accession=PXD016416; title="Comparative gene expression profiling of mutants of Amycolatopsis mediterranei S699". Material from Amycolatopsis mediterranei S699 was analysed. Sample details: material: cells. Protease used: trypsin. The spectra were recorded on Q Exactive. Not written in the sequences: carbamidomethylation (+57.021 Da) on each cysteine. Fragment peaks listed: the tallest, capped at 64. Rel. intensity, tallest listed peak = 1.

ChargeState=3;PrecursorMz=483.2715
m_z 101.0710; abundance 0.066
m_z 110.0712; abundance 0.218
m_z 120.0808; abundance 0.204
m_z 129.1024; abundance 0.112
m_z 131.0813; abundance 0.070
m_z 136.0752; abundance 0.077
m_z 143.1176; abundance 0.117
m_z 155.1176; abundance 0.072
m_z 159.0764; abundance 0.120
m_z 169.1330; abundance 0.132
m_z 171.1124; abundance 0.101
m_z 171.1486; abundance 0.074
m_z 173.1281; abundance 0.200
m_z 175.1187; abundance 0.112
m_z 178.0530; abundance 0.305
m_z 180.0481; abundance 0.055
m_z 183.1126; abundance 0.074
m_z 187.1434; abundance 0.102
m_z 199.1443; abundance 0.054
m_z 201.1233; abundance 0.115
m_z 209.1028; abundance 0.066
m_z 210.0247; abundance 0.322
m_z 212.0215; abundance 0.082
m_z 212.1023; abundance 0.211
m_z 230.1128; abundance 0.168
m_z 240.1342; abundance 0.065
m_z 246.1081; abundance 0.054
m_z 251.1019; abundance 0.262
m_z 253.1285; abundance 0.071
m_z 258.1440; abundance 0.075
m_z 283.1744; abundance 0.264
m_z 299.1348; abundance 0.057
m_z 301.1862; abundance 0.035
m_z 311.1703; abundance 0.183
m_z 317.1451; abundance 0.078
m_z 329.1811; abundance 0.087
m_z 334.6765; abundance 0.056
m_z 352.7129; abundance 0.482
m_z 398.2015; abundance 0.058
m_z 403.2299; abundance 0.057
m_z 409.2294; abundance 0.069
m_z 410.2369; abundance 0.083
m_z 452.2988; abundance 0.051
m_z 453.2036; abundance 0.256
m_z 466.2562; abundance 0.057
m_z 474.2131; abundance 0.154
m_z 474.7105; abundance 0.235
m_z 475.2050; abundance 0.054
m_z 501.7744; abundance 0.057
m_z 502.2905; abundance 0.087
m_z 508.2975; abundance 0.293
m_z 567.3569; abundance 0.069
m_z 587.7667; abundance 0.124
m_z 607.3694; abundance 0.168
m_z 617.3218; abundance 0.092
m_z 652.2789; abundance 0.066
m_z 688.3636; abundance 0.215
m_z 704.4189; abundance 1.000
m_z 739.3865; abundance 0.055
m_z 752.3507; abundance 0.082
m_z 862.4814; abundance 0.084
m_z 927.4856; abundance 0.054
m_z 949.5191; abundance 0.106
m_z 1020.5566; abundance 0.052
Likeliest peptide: AGTVVASGTPVVRPH (secure)
Mods: none
Elemental formula: C63H106N20O19
Error: -1.1 ppm
Matched intensity: 55%
Bonds covered: 10 of 14
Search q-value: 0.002
From protein: fumarylacetoacetase (RAM_15120, A0A9R0NVR5)
Location: 156-170
Organism: Amycolatopsis mediterranei
Observed mass: 1446.793 Da
Specificity: one end was not made by the enzyme
Assignments: a2+ = 101.0710 | imm H = 110.0712 | int(GT-CO) = 131.0813 | int(VA-CO) = 143.1176 | int(GT) = 159.0764 | int(VA) = 171.1124 | int(VV-CO) = 171.1486 | int(TV-CO) = 173.1281 | int(TV-H2O) = 183.1126 | int(VV) = 199.1443 | int(TV) = 201.1233 | b3-H2O+ = 212.1023 | b3+ = 230.1128 | int(GTV-H2O) = 240.1342 | int(SGT) = 246.1081 | y2+ = 253.1285 | int(GTV) = 258.1440 | a4+ = 301.1862 | b4-H2O+ = 311.1703 | int(ASGT) = 317.1451 | b4+ = 329.1811 | y6++ = 352.7129 | y3+ = 409.2294 | b5-H2O+ = 410.2369 | int(PVVR) = 452.2988 | y9-H2O++ = 466.2562 | y10-H2O++ = 501.7744 | y4+ = 508.2975 | y5+ = 607.3694 | y6+ = 704.4189 | y8+ = 862.4814 | y9+ = 949.5191 | y10+ = 1020.5566